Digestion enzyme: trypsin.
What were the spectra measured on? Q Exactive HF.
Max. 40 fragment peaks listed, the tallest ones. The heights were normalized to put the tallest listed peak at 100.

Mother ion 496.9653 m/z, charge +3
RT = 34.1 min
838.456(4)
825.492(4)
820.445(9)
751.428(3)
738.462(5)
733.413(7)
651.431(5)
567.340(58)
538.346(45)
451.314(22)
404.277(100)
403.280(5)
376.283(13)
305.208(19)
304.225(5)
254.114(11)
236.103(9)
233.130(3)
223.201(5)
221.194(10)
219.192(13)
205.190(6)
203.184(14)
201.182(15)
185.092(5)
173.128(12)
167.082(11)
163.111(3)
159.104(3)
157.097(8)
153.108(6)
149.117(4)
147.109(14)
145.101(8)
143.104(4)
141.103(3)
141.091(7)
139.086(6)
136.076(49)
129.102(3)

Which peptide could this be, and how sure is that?
* (+304.21)-VYPSSLSK(+304.21) 0.99

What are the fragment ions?
Imm-Y = 136.076, internal PS-CO = 157.097, internal PS-H2O = 167.082, internal PS = 185.092, tag ion = 305.208, a1 = 376.283, b1 = 404.277, y1 = 451.314, y2 = 538.346, b2 = 567.340, y3 = 651.431, b4-H2O = 733.413, y4 = 738.462, b4 = 751.428, b5-H2O = 820.445, y5 = 825.492, b5 = 838.456